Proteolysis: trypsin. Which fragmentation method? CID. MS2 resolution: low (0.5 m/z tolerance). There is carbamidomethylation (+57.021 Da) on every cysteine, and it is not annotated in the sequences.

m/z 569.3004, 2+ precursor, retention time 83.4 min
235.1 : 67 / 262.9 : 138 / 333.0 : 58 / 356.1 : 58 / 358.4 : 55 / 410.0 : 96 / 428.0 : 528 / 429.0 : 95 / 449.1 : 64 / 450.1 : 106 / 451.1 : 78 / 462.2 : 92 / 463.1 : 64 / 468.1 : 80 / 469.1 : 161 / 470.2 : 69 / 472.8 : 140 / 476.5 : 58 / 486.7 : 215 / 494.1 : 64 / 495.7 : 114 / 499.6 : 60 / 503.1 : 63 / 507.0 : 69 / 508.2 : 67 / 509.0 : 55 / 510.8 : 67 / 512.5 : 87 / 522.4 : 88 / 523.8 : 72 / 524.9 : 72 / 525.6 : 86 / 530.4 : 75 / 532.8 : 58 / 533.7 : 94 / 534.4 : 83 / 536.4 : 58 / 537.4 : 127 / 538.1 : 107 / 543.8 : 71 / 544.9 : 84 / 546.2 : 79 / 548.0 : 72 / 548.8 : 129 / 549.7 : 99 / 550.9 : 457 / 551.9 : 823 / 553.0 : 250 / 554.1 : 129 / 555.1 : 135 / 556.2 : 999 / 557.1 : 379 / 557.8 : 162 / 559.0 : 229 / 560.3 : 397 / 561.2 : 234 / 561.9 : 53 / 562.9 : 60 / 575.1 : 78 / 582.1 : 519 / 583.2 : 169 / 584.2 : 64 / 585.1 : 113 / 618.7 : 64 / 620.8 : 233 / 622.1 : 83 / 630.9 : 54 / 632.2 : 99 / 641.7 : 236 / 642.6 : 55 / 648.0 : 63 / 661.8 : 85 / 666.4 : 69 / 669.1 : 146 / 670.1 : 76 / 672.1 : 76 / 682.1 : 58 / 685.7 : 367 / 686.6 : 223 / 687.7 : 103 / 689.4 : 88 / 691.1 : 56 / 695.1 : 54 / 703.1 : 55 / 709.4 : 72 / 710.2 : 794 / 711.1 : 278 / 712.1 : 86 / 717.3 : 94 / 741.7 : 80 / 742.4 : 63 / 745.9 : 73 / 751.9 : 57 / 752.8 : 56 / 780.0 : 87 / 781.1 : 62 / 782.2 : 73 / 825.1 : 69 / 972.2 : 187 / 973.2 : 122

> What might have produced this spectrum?
VQQLLQDFF, probability 0.95

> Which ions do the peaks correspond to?
356.1 -> b3, 410.0 -> y3-H2O, 428.0 -> y3, 429.0 -> y3 iso1, 469.1 -> b4, 470.2 -> b4 iso1, 538.1 -> y4-H2O, 556.2 -> y4, 557.1 -> y4 iso1, 560.3 -> prec-H2O++, 582.1 -> b5, 583.2 -> b5 iso1, 669.1 -> y5, 670.1 -> y5 iso1, 710.2 -> b6, 711.1 -> b6 iso1, 782.2 -> y6